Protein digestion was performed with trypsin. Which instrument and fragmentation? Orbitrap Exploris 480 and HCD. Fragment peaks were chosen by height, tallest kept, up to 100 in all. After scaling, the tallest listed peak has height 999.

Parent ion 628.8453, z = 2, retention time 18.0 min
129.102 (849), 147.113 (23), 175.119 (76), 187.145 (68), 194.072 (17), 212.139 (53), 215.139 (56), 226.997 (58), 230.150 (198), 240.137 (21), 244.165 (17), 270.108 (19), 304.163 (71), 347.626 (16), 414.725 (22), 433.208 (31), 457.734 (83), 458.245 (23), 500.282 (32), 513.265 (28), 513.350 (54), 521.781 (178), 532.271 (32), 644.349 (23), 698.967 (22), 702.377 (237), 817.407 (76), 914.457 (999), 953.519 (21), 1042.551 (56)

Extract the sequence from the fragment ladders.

Since the precursor at m/z 628.8453 has charge 2+, its neutral mass is 1255.676 Da.

y series, C-terminal residue first, counted from water plus a proton (19.018):
y1 175.119: +156.101 = R
y2 304.163: +129.044 = E
y3 433.208: +129.045 = E
y4 532.271: +99.063 = V
y6 702.377: +170.106 = a gap (could be A + V, or G + L/I, in either order)
y7 817.407: +115.030 = D
y8 914.457: +97.050 = P
y9 1042.551: +128.094 = K
Gap from the last y ion to MH+: 214.13 = a gap (could be L/I + T, in either order)

Series: b; read from: N-terminus; start: a proton (1.007):
b2 215.139: +214.132 = a gap (could be L/I + T, in either order)
b(n) 953.519: +738.380 = a stretch that the mass alone does not identify
Last b ion to whole peptide (MH+, less water): 285.15 = a gap (could be E + R, or V + W, in either order)

That gives (214.132 Da)KPD(170.106 Da)VEER; these steps do not settle the rest.

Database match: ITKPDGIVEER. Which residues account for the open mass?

214.132 Da is IT, whose residues add up to 214.132.
170.106 Da is GI, whose residues add up to 170.106.
Calculated mass 1255.677 Da; observed 1255.676 Da.

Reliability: 0.99
Explained peaks: y8 at 914.46, y6 at 702.38, internal-TK at 230.15, y9^2+ at 521.78, y8^2+ at 457.73, y7 at 817.41, y1 at 175.12, y2 at 304.16, a2 at 187.15, b2 at 215.14, y9 at 1042.55, internal-TK-H2O at 212.14, y4 at 532.27, y3 at 433.21, y9-NH3^2+ at 513.27, b9 at 953.52, internal-PDG at 270.11